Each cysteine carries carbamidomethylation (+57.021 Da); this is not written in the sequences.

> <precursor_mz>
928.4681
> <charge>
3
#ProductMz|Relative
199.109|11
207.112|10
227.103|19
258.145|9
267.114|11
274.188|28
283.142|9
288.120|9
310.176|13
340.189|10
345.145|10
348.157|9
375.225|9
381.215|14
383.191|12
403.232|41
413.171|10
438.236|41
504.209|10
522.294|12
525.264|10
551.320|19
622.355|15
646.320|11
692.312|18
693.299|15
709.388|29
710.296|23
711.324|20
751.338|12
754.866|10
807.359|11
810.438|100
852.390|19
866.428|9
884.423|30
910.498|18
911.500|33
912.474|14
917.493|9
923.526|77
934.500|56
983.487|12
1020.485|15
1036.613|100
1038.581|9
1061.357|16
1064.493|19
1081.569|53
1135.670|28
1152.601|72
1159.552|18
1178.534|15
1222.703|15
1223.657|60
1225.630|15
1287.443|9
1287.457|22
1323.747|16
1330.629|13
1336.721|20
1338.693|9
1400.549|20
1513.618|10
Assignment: ISM[Oxidation]FTNPEQGGPANTSVLLTSAIGAYK, probability 99%
PTMs: oxidation on M3 | Precursor mass error: -0.8 ppm | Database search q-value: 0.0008 | Species: Danio rerio | Neutral mass: 2782.382 Da | Residues whose order the peaks leave open: I1-M3, F4-P7, E8-G11, P12-N14, Y26-K27
Matched peaks:
  810.438 y8+
  1036.613 y10+
  923.526 y9+
  438.236 y4+
  709.388 y7+
  1135.670 y11+
  551.320 y5+
  692.312 b6-H2O+
  1323.747 y13+
  622.355 y6+
  693.299 b6-NH3+
  1222.703 y12+
  1178.534 b11+
  381.215 y3+
  310.176 y2+
  646.320 b6-CH4SO+
  807.359 b7+
  348.157 b3+
  283.142 internal PAN

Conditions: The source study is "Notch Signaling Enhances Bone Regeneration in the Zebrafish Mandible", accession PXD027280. The sample analysed here came from Danio rerio. Sample conditions: material: regenerating mandible tissue. Digested with trypsin. The mass spectrometer was Q Exactive HF. Multiply charged fragments may be listed at their singly charged m/z, since the data were charge-deconvoluted.